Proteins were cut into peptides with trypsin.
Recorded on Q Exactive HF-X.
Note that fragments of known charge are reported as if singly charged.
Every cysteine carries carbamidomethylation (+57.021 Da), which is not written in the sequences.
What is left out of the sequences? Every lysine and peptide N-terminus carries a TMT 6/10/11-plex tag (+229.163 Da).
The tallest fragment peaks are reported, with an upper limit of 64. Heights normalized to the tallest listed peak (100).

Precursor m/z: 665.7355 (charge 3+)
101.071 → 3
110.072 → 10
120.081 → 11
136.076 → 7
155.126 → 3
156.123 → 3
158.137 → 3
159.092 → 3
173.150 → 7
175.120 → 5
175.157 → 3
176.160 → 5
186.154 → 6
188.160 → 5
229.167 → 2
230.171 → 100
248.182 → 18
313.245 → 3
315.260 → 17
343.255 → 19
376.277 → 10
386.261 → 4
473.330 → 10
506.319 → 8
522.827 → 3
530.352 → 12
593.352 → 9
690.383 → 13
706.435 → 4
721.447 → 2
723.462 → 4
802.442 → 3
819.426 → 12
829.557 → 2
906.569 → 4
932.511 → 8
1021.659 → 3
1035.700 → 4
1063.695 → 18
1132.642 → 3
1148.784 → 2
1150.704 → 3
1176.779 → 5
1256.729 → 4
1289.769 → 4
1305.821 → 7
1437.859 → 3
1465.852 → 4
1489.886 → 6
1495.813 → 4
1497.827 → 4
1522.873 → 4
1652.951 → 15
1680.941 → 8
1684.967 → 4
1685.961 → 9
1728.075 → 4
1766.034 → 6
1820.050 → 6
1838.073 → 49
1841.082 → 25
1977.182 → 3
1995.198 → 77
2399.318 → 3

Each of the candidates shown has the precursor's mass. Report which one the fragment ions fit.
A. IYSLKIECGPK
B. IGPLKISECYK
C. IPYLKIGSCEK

Option A. The matched b and y ions number 18 for A, 3 for B and 3 for C.

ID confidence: firm, 99%
Peak labels: 136.08 -> Imm-Y, 230.17 -> cleaved tag, 315.26 -> a1, 343.26 -> b1, 376.28 -> y1, 473.33 -> y2, 506.32 -> b2, 530.35 -> y3, 593.35 -> b3, 690.38 -> y4, 706.44 -> b4, 721.45 -> internal-YSLK, 819.43 -> y5, 932.51 -> y6, 1035.70 -> a5, 1063.70 -> b5, 1148.78 -> a6, 1176.78 -> b6, 1289.77 -> y7, 1305.82 -> b7, 1437.86 -> a8, 1465.85 -> b8, 1489.89 -> y9, 1522.87 -> b9, 1652.95 -> y10, 1995.20 -> precursor